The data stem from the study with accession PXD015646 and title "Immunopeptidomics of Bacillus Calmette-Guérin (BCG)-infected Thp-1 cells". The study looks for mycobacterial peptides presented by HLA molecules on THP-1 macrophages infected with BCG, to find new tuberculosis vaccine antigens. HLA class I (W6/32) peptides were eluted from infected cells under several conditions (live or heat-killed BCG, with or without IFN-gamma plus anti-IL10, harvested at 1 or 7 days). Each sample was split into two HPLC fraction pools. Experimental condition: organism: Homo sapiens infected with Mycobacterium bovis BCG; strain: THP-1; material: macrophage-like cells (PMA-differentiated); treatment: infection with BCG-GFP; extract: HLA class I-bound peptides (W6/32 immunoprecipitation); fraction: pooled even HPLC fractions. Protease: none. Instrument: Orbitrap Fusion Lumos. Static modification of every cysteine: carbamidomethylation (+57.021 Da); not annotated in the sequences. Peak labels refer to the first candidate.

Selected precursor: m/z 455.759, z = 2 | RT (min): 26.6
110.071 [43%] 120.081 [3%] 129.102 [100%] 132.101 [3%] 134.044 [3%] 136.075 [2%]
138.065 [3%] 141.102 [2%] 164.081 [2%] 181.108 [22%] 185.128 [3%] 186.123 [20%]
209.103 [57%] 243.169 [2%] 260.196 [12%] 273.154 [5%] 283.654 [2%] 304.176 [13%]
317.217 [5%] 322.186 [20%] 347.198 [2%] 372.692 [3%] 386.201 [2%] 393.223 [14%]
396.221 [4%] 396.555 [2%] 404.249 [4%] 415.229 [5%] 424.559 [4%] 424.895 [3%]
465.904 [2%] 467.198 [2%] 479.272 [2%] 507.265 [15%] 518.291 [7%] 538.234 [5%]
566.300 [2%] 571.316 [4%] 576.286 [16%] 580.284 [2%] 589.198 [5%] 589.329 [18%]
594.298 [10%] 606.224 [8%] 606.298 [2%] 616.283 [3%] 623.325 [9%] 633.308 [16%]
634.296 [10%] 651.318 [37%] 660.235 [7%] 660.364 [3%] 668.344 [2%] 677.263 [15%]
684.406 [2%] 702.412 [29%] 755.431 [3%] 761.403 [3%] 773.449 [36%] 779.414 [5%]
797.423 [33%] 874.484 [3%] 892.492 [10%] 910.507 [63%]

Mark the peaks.
y(1)+ 132.101; y(2)+ 260.196; y(3)+ 317.217; y(4)+ 404.249; y(5)+ 518.291; y(6)+ 589.329; y(7)+ 702.412; y(8)+ 773.449; b(2)+ 209.103; b(3)+ 322.186; b(4)+ 393.223; b(5)+ 507.265; b(6)+ 594.298; b(7)+ 651.318; b(8)+ 779.414; y(2)-NH3+ 243.169; y(6)-H2O+ 571.316; y(7)-H2O+ 684.406; b(3)-H2O+ 304.176; b(6)-H2O+ 576.286; b(7)-H2O+ 633.308; b(7)-NH3+ 634.296; b(8)-H2O+ 761.403; a(2)+ 181.108; a(5)+ 479.272; a(6)+ 566.300; a(7)+ 623.325; p+ 910.507; int(AI) 185.128; int(GK) 186.123; int(SGK) 273.154; int(IANS) 386.201; H immonium 110.071

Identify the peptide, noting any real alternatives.
HAIANSGKL (very strong, 99%)

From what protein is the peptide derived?
Poly(A)-specific ribonuclease PARN (PARN, O95453, Homo sapiens), residues 275 to 283.

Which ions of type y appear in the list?
y1, y2, y3, y4, y5, y6, y7 and y8.

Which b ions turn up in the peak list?
b2, b3, b4, b5, b6, b7 and b8.